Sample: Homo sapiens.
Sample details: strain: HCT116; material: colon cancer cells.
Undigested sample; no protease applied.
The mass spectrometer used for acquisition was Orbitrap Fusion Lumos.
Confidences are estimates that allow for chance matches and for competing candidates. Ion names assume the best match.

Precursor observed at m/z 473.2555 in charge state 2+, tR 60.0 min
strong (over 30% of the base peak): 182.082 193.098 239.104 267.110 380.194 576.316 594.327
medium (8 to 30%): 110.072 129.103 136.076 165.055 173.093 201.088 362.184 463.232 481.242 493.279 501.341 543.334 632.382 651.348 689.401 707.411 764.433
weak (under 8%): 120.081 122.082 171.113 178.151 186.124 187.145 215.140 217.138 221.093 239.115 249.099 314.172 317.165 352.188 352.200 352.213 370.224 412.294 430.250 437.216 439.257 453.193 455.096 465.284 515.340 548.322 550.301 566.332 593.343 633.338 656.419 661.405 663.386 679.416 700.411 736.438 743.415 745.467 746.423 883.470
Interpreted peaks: y1 182.082; y2 239.104; y3 352.188; b2 267.110; b3 380.194; b4 493.279; b5 594.327; b6 707.411; b7 764.433; y2-H2O 221.093; b2-H2O 249.099; b3-H2O 362.184; b5-H2O 576.316; b6-H2O 689.401; b7-H2O 746.423; a2 239.115; a3 352.200; a4 465.284; a5 566.332; a6 679.416; a7 736.438; int. IG 171.113; int. IT-CO 187.145; int. IT 215.140; imm H 110.072; imm Y 136.076
Leading candidate: HEIITIGY (0.99)
Modifications: none | Chemical formula: C44H68N10O13 | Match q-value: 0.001 | Measured neutral mass: 944.496 Da